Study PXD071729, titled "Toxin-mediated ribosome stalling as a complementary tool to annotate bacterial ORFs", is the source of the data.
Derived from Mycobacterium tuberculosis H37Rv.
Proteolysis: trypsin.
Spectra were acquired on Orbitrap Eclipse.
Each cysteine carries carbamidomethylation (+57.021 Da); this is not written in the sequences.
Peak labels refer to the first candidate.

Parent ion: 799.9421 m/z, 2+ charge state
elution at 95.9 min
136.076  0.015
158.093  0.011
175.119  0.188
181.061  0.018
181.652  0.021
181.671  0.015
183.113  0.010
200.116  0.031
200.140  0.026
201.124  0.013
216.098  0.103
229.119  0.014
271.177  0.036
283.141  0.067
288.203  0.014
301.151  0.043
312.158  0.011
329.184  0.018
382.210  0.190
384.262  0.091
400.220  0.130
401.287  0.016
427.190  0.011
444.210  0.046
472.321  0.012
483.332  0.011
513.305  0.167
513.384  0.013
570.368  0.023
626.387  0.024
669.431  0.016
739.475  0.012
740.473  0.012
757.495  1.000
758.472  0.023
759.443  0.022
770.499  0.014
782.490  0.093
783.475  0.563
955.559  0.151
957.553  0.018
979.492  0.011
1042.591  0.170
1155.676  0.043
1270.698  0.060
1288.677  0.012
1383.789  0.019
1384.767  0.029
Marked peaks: y1 +R 175.119; y2 +L 288.203; y4 +LA 472.321; y7 +SAE 759.443; y9 +PV 955.559; y10 +S 1042.591; y11 +I 1155.676; y12 +D 1270.698; y13 +L 1383.789; b2 +SQ 216.098; b3 +L 329.184; b4 +D 444.210; y1-NH3 158.093; y2-NH3 271.177; b3-NH3 312.158
Possible sequences:
  SQLDISPVSAELALR: 98%
Modifications: none
Error: +1.3 ppm
Bonds covered: 9 of 14
Protein match: Possible transcriptional regulatory protein (Rv0339c, O33269)
Location: 270-284
Organism: Mycobacterium tuberculosis
Precursor neutral mass: 1597.870 Da
Order not fixed by the main ion series: S1-Q2, P7-V8, S9-E11, L12-A13